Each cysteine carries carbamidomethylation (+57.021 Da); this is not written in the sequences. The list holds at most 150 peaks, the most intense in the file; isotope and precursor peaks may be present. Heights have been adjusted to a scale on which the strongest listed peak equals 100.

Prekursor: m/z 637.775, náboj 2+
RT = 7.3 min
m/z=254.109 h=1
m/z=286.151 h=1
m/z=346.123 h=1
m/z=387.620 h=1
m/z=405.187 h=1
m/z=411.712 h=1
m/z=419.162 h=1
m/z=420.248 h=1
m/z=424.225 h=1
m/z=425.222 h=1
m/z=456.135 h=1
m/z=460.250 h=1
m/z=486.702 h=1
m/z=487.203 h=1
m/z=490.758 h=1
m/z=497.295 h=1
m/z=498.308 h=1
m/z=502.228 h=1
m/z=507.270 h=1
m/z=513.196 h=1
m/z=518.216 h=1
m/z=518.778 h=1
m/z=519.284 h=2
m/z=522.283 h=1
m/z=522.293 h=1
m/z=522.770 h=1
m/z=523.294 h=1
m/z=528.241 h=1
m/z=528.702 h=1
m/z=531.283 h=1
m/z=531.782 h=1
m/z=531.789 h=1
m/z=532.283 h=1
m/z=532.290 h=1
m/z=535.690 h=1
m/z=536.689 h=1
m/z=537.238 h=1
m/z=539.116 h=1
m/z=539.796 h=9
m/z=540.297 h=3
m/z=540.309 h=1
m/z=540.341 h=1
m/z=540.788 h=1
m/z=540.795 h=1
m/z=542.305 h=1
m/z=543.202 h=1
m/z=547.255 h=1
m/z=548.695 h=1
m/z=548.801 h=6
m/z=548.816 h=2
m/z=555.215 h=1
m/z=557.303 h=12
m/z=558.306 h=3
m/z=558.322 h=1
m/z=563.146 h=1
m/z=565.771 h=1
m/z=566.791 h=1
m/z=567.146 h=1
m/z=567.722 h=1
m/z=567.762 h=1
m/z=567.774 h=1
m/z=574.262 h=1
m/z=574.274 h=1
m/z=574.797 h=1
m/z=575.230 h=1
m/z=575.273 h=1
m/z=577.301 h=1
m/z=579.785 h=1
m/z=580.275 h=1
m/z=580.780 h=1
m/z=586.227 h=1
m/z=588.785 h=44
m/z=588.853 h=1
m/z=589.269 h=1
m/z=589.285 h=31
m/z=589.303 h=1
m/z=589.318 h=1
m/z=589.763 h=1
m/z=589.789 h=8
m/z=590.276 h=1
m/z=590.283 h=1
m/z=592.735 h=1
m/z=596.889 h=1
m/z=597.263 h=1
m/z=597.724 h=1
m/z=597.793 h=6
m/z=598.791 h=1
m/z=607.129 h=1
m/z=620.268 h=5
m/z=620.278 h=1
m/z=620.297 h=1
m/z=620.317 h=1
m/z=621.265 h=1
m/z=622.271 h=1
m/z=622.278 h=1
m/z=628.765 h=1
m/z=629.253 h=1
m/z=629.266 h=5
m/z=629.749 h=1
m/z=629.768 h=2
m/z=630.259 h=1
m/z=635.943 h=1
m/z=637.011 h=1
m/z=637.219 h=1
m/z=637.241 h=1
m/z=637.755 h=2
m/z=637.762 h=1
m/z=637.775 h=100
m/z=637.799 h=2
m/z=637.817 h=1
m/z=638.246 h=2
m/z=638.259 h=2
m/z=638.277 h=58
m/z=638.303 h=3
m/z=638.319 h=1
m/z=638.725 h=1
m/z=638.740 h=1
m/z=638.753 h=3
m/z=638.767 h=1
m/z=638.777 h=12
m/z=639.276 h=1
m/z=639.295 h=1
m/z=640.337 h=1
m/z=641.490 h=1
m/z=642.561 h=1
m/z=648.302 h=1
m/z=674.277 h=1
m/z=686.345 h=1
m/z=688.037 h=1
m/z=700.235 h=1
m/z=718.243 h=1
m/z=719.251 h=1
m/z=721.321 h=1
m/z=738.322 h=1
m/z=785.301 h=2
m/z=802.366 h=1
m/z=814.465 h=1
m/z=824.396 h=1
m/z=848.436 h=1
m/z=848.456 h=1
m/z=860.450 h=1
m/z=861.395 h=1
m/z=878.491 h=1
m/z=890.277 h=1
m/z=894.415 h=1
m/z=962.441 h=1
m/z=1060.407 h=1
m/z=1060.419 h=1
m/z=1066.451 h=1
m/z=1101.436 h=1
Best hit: GRS[Phospho]RT[Phospho]PPTSR - 90%
Modifications: phosphorylation on S3 and phosphorylation on T5; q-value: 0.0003; Protein: Serine/arginine repetitive matrix protein 2 (SRRM2, Q9UQ35); Protein positions: 1840-1849; Protein's organism: Homo sapiens; Order taken from the database: G1-S3, P7-R10
Fragment assignments: 460.25 -> y4, 557.30 -> y5, 738.32 -> y6, 894.42 -> y7, 537.24 -> b4, 718.24 -> b5, 640.34 -> y6-H3PO4, 620.27 -> b5-H3PO4, 700.24 -> b5-H2O, 588.79 -> p-H3PO4++, 628.77 -> p-H2O++, 629.27 -> p-NH3++, 637.78 -> p++, 558.31 -> y5 M+1, 589.29 -> p-H3PO4++ M+1, 629.77 -> p-NH3++ M+1

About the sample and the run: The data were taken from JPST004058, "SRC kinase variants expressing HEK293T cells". The sample was obtained from Homo sapiens. Sample details: strain: HEK293T; material: cell lysate; extract: TiO2 phosphopeptide enrichment. For digestion, trypsin was used.